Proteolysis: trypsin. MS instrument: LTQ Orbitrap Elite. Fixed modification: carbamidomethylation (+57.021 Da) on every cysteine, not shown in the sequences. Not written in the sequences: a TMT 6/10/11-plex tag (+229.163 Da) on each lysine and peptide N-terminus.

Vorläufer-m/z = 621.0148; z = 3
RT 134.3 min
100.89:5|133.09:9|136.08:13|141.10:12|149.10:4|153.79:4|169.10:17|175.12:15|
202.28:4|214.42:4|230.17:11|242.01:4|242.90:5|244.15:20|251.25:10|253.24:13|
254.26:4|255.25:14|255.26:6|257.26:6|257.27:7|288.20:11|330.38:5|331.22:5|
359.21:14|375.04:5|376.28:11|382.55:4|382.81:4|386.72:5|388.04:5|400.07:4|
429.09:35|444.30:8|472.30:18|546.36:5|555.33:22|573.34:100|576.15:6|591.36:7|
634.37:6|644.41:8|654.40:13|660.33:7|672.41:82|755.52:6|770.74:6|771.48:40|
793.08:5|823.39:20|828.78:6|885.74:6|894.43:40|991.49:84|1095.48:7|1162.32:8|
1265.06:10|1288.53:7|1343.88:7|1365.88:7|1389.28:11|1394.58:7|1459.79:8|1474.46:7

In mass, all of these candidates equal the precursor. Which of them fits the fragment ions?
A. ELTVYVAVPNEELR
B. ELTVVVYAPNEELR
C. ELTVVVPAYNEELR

Answer C: ELTVVVPAYNEELR. Matched b and y fragment ions: 7 for A, 9 for B and 11 for C.

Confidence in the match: 0.99
Ion assignments: b3 (573.34); y8 (991.49); b4 (672.41); b5 (771.48); y7 (894.43); b3-H2O (555.33); y6 (823.39); b2 (472.30); int. PA (169.10); y1 (175.12); b1 (359.21); immonium Y (136.08); b4-H2O (654.40); int. PA-CO (141.10); y2 (288.20); cleaved tag (230.17); a4 (644.41); a2 (444.30); y5 (660.33); a1 (331.22)